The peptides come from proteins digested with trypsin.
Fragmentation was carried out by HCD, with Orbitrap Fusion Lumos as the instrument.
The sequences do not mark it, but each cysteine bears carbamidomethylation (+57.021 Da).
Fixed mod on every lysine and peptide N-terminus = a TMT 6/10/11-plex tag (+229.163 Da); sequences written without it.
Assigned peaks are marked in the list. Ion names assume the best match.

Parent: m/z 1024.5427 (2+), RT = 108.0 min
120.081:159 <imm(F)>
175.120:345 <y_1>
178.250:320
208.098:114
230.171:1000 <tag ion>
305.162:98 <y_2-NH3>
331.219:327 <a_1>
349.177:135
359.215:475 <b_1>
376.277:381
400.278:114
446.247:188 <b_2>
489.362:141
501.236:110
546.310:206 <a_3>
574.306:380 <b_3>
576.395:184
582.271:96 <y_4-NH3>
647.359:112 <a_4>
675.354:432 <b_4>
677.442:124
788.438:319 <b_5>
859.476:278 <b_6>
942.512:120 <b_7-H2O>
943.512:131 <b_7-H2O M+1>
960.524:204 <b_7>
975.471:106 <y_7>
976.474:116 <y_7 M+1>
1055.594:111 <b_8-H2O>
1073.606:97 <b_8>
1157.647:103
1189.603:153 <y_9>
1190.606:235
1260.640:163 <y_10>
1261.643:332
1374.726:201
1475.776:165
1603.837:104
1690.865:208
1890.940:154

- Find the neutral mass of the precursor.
  With 1.00728 as the proton mass, (m/z − 1.00728) × 2 = 2047.071 Da.

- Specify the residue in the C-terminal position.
  R, that is, arginine.

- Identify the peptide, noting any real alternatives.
  ESQTLATITFQNYFR, probability 0.99

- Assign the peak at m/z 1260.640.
  The peak at m/z 1260.640 is assigned to y_10, which represents the last 10 residues (ATITFQNYFR), charge 1+.

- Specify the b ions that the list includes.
  b1, b2, b3, b4, b5, b6, b7 and b8.

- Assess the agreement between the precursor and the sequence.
  The m/z should be 1024.5361 in theory, so the error is +6.4 ppm.